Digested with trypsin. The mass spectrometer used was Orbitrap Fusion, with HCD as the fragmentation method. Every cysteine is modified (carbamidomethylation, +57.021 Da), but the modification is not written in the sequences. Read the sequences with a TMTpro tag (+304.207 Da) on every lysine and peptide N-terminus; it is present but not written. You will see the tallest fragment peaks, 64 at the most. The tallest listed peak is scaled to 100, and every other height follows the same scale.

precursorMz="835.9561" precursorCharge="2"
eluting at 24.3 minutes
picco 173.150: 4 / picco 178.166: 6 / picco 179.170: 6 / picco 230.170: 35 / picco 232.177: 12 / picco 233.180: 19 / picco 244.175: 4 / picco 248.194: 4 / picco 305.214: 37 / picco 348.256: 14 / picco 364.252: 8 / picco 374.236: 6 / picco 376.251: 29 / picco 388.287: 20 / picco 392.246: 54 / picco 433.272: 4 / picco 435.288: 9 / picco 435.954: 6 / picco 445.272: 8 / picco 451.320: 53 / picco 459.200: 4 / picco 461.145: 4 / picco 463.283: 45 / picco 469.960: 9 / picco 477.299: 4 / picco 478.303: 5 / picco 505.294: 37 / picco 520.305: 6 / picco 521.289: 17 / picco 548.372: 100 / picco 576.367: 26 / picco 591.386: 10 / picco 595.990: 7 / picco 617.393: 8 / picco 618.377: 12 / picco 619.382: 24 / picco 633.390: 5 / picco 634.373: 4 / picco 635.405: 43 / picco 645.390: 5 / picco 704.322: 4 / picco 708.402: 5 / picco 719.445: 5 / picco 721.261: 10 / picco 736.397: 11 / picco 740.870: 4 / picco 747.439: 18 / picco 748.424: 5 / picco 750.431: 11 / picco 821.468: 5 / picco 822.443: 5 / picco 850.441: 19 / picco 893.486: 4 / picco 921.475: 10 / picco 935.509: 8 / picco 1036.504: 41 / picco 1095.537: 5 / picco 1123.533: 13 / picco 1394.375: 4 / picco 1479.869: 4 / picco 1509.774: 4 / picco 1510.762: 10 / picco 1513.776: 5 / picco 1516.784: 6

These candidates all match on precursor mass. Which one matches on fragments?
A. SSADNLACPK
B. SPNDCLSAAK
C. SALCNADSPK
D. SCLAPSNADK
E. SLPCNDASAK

Candidate C, SALCNADSPK. Series b and y, matched ions: 5 for A, 2 for B, 15 for C, 4 for D and 2 for E.

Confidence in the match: very strong, 99%
Explained peaks:
305.214	cleaved tag
364.252	a1
392.246	b1
435.288	a2
445.272	b2-H2O
451.320	y1
459.200	ALCN internal
461.145	CNAD internal
463.283	b2
548.372	y2
576.367	b3
617.393	y3-H2O
618.377	y3-NH3
635.405	y3
708.402	a4
736.397	b4
750.431	y4
821.468	y5
822.443	a5
850.441	b5
893.486	a6
921.475	b6
935.509	y6
1036.504	b7
1095.537	y7
1123.533	b8